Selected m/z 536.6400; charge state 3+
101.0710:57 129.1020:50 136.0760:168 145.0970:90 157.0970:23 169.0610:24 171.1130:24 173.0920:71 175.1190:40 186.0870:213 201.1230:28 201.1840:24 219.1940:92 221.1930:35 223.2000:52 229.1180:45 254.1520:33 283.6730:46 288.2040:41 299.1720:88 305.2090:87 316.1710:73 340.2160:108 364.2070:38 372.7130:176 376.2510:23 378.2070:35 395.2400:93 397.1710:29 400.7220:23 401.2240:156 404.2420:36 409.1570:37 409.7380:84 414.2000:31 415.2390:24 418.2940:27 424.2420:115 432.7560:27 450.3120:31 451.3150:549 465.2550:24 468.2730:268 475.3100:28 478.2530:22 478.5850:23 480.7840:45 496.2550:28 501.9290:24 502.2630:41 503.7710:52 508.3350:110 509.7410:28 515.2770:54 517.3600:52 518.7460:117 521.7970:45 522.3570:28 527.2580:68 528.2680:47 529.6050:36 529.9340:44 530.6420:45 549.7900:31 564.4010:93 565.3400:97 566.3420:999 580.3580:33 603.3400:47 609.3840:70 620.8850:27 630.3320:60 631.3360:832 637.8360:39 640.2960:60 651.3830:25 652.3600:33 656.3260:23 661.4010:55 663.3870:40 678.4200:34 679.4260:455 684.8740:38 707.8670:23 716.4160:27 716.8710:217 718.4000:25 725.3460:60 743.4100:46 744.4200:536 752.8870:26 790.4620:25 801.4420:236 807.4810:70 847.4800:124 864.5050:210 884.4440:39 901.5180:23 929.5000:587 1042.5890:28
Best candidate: [iTRAQ8plex]-YYIGQLDK[iTRAQ8plex] - 90%
Formula: C61[13C]14H118N16[15N]2O20
Precursor error: -12.3 ppm
Intensity explained: 64%
Bonds covered: 7 of 7
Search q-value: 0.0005
Observed mass: 1606.898 Da
Peaks accounted for: 566.34 (y2) | 631.34 (b2) | 929.50 (b5) | 451.32 (y1) | 744.42 (b3) | 679.43 (y3) | 468.27 (b1) | 801.44 (b4) | 186.09 (internal-GQ) | 864.51 (y5) | 136.08 (immonium Y) | 847.48 (y5-NH3) | 424.24 (y5-NH3²⁺) | 340.22 (y3²⁺) | 395.24 (y4-H2O²⁺) | 299.17 (internal-IGQ) | 305.21 (cleaved tag) | 807.48 (y4) | 101.07 (immonium Q) | 603.34 (a2) | 283.67 (y2²⁺) | 530.64 (p-H2O³⁺) | 229.12 (internal-LD) | 480.78 (y6-NH3²⁺) | 404.24 (y4²⁺) | 201.12 (internal-LD-CO) | 1042.59 (b6) | 432.76 (y5²⁺) | 790.46 (y4-NH3) | 171.11 (internal-IG)

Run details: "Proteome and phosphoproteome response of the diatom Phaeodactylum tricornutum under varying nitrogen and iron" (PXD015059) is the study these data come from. Sample species: Phaeodactylum tricornutum. Enzymatic digestion was performed using trypsin. Instrument = LTQ Orbitrap Velos.